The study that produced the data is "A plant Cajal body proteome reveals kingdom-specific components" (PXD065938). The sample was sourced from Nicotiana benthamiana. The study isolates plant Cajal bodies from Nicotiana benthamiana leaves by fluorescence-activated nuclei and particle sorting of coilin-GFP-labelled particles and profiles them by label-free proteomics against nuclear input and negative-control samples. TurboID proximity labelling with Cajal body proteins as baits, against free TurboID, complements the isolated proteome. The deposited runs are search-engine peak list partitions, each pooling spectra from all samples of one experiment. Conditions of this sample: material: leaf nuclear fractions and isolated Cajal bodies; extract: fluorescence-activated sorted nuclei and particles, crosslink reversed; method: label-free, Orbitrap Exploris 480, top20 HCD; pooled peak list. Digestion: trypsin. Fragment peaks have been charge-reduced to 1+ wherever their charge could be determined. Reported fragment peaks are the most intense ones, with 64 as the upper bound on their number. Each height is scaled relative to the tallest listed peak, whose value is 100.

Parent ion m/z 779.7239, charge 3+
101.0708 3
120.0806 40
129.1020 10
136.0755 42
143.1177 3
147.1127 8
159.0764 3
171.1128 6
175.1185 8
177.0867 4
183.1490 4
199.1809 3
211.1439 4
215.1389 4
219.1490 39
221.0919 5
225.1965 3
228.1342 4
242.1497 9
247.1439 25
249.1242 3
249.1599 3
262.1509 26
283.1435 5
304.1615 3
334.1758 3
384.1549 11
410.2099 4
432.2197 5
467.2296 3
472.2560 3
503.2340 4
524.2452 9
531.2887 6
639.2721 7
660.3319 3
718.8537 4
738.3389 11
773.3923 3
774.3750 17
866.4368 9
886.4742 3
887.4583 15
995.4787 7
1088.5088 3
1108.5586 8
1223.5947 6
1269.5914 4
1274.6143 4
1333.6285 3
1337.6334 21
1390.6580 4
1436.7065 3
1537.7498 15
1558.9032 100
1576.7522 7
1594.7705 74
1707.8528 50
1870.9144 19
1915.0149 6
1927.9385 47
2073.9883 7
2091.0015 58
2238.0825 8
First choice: GLAITFVSSASDSDVLNQ[Deamidated]VQER
Confidence: high, 85%
Elemental formula: C99H161N27O38 | Calculated mass: 2336.1496 Da | Precursor mass error: +0.1 ppm | Matched intensity: 15% | Bonds covered: 9 of 21 | Neutral mass: 2336.150 Da | Order taken from the database: G1-L2, I4-V15
Fragment matches:
101.0708 3 imm Q
120.0806 40 imm F
129.1020 10 ?
136.0755 42 ?
143.1177 3 a2
147.1127 8 ?
159.0764 3 ?
171.1128 6 b2
175.1185 8 y1
177.0867 4 ?
183.1490 4 ?
199.1809 3 ?
211.1439 4 ?
215.1389 4 ?
219.1490 39 ?
221.0919 5 ?
225.1965 3 ?
228.1342 4 ?
242.1497 9 b3
247.1439 25 ?
249.1242 3 ?
249.1599 3 ?
262.1509 26 ?
283.1435 5 ?
304.1615 3 y2
334.1758 3 ?
384.1549 11 ?
410.2099 4 ?
432.2197 5 y3
467.2296 3 ?
472.2560 3 ?
503.2340 4 ?
524.2452 9 ?
531.2887 6 y4
639.2721 7 ?
660.3319 3 y5
718.8537 4 ?
738.3389 11 ?
773.3923 3 ?
774.3750 17 y6
866.4368 9 ?
886.4742 3 ?
887.4583 15 y7
995.4787 7 ?
1088.5088 3 ?
1108.5586 8 ?
1223.5947 6 ?
1269.5914 4 ?
1274.6143 4 ?
1333.6285 3 b14-H2O
1337.6334 21 ?
1390.6580 4 ?
1436.7065 3 ?
1537.7498 15 ?
1558.9032 100 ?
1576.7522 7 ?
1594.7705 74 ?
1707.8528 50 ?
1870.9144 19 ?
1915.0149 6 ?
1927.9385 47 ?
2073.9883 7 ?
2091.0015 58 ?
2238.0825 8 ?